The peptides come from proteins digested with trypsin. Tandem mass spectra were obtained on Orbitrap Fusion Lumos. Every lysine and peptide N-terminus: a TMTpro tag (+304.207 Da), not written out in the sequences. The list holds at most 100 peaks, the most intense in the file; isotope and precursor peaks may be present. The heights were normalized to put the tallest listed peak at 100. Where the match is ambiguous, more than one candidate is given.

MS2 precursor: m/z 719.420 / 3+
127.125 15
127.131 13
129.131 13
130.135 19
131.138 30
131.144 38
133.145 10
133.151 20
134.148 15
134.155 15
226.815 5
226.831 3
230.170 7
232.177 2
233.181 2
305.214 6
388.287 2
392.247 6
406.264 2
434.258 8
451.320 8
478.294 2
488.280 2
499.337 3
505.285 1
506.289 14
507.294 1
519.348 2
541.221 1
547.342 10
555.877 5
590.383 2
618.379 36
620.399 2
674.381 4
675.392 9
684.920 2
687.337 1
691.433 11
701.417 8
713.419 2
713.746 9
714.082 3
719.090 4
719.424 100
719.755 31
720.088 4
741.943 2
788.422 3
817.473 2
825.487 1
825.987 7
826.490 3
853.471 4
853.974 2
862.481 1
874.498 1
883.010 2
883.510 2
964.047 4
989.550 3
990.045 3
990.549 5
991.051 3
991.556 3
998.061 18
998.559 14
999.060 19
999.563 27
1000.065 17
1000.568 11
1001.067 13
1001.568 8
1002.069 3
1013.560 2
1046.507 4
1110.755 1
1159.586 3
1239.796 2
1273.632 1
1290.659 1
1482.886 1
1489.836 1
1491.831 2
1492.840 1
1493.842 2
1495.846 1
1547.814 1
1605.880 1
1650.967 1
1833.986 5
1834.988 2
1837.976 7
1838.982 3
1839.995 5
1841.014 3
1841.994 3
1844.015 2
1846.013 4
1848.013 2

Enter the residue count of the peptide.
11 residues in total.

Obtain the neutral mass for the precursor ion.
That works out to 2155.238 Da: (m/z − 1.00728) × 3.

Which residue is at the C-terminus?
Lysine, symbol K.

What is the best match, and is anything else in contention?
SNPANEELNKK
Estimated confidence: high
Next best: none found

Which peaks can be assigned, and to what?
127.13: reporter ion
127.13: reporter ion
129.13: reporter ion
130.14: reporter ion
131.14: reporter ion
131.14: reporter ion
133.15: reporter ion
133.15: reporter ion
134.15: reporter ion
134.16: reporter ion
305.21: whole tag
392.25: b1
451.32: y1
478.29: a2
488.28: b2-H2O
499.34: y3²⁺
506.29: b2
507.29: b2 M+1
555.88: y4²⁺
620.40: y5²⁺
674.38: b4
684.92: y6²⁺
713.42: parent-H2O³⁺
713.75: parent-NH3³⁺
714.08: parent-NH3³⁺ M+1
719.42: parent³⁺
719.76: parent³⁺ M+1
720.09: parent³⁺ M+2
741.94: y7²⁺
788.42: b5
817.47: y9-NH3²⁺
825.99: y9²⁺
826.49: y9²⁺ M+1
853.47: b10²⁺
853.97: b10²⁺ M+1
874.50: y10-NH3²⁺
883.01: y10²⁺
883.51: y10²⁺ M+1
1046.51: b7
1110.76: y4
1159.59: b8
1239.80: y5
1273.63: b9
1482.89: y7
1650.97: y9

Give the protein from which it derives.
Cytochrome c domain-containing protein (Bd1159, Q6MNS8), residues 459 to 469.